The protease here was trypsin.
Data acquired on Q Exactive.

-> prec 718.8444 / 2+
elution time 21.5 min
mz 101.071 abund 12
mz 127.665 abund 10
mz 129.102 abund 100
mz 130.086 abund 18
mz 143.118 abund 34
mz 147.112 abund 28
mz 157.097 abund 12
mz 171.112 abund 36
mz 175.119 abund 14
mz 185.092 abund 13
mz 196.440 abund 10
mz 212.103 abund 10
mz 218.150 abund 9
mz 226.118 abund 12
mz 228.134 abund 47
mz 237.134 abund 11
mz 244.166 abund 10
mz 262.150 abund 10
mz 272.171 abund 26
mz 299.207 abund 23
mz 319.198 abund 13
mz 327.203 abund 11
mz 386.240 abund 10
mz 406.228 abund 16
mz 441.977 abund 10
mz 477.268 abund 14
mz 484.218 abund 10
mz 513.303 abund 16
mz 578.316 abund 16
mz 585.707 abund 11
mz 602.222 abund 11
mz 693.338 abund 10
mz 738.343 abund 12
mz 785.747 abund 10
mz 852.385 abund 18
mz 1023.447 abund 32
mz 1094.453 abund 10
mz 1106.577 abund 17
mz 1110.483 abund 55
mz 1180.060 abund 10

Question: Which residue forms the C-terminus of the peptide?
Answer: K, that is, lysine.

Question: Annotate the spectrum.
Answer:
| m/z | ion |
|---|---|
| 147.112 | y1 +K |
| 218.150 | y2 +A |
| 319.198 | y3 +T |
| 406.228 | y4 +S |
| 477.268 | y5 +A |
| 578.316 | y6 +T |
| 738.343 | y7 +C(cam) |
| 852.385 | y8 +N |
| 1023.447 | y10 +GN |
| 1110.483 | y11 +S |
| 171.112 | b2 +GL |
| 228.134 | b3 +G |
| 327.203 | b4 +V |
| 129.102 | y1-18 |
| 130.086 | y1-17 |
| 143.118 | a2 |
| 299.207 | a4 |
| 157.097 | internal-GV |

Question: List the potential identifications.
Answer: GLGVSGNNC(cam)TASTAK
Assignment confidence: secure, 99%

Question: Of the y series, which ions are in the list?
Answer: y1, y2, y3, y4, y5, y6, y7, y8, y10 and y11.